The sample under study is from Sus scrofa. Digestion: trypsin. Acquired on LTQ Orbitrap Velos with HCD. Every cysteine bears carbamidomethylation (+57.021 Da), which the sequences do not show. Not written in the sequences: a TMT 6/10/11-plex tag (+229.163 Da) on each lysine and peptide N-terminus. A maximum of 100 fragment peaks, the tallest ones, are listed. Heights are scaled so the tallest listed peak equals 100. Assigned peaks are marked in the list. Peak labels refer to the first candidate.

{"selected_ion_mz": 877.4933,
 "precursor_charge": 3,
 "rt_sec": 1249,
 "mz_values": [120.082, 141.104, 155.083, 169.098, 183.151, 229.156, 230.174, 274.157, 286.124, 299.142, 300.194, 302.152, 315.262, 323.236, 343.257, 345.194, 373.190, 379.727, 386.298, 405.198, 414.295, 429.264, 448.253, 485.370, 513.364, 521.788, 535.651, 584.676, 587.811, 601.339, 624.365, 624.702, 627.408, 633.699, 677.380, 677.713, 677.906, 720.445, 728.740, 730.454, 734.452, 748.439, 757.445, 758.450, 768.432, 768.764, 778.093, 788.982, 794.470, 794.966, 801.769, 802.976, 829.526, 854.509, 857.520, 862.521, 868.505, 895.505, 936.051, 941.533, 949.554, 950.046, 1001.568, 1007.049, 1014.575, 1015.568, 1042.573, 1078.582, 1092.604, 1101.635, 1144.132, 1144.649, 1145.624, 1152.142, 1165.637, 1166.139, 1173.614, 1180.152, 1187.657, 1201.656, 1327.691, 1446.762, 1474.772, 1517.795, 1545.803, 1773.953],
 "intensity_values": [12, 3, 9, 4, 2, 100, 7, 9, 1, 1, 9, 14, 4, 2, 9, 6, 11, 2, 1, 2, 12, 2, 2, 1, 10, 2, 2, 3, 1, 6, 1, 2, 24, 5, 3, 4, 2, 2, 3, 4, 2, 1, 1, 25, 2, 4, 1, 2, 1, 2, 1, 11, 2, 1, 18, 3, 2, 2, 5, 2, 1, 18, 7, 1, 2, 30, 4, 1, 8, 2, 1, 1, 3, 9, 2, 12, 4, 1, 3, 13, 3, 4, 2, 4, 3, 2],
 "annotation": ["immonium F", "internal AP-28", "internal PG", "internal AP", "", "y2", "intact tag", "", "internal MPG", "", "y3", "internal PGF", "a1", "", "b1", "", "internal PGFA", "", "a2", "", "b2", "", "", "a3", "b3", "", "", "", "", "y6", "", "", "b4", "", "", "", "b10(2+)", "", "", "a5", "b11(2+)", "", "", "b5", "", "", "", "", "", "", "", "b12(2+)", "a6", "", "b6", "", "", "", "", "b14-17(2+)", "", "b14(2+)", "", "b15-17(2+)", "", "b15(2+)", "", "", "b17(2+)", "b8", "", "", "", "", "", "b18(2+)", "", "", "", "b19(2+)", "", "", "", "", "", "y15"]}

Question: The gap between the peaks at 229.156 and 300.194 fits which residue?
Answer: Taking the difference yields 71.038, in agreement with alanine (A), residue mass 71.037.

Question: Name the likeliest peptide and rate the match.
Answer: LAVNMVPFPRLHFFMPGFAPL, probability 99%

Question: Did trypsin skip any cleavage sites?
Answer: 1 skipped, after R10.

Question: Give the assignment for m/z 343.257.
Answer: The peak at m/z 343.257 is b1: the first residue (L), charge 1+.

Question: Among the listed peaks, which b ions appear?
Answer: b1, b2, b3, b4, b5, b6, b8, b10, b11, b12, b14, b15, b17, b18 and b19.